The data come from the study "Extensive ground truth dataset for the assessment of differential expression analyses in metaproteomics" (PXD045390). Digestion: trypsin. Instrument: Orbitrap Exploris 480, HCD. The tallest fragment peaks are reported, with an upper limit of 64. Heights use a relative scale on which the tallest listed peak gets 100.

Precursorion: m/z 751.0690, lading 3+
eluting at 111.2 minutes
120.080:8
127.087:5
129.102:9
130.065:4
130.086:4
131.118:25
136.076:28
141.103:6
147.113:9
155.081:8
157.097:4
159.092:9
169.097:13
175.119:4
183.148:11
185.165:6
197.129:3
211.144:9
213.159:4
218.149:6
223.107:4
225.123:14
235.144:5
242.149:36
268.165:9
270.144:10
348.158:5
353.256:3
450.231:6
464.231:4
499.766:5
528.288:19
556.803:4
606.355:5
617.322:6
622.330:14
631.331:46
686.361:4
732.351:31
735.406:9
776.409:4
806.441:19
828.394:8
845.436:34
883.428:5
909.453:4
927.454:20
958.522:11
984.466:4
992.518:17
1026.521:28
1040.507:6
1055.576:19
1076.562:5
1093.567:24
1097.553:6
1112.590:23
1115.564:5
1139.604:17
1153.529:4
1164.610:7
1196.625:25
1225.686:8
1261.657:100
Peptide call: VGN(+0.98)GLDRDVVLGPLIDDNAVAK
Confidence: probable, 90%
Elemental formula: C97H163N27O34; Monoisotopic mass: 2250.1856 Da; Precursor error: -0.2 ppm; Backbone bonds with an ion: 13 of 21; Precursor neutral mass: 2250.185 Da; Order taken from the database: N3-D8, D17-V20
Assignments:
mz,ion
147.113,y1+ +K
218.149,y2+ +A
617.322,y6+
732.351,y7+ +D
845.436,y8+ +I
958.522,y9+ +L
1055.576,y10+ +P
528.288,y10++
1112.590,y11+ +G
556.803,y11++
1225.686,y12+ +L
1076.562,y21++
157.097,b2+ +VG
828.394,b8+
927.454,b9+ +V
464.231,b9++
1026.521,b10+ +V
1139.604,b11+ +L
1196.625,b12+ +G
130.086,y1-NH3+
909.453,b9-H2O+
129.102,a2+
242.149,int. AVA
268.165,int. LGP